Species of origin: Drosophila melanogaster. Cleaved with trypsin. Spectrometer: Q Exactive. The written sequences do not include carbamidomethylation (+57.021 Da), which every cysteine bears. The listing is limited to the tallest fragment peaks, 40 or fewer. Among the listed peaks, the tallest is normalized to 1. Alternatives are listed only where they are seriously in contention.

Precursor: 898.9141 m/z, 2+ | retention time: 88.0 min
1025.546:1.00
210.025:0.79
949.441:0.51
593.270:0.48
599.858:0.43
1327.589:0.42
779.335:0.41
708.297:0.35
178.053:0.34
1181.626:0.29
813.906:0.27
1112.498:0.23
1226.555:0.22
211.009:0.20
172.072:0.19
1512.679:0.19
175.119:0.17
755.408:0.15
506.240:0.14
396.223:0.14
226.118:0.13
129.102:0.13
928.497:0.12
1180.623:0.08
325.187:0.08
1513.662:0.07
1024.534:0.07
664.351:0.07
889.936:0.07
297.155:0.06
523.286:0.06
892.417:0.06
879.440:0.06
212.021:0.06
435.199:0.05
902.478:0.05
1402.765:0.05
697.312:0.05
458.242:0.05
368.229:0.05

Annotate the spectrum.
175.119 -> y1, 435.199 -> y3, 506.240 -> y4, 593.270 -> y5, 708.297 -> y6, 779.335 -> y7, 892.417 -> y8, 949.441 -> y9, 1112.498 -> y10, 1226.555 -> y11, 1327.589 -> y12, 1512.679 -> y14, 172.072 -> b2

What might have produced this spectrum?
{"GNIGQTNYGLAN[Deamidated]SAMER": 0.99}

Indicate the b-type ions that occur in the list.
b2.

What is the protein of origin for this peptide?
Fatty acid synthase (FASN1, B7Z001), residues 2056 to 2072.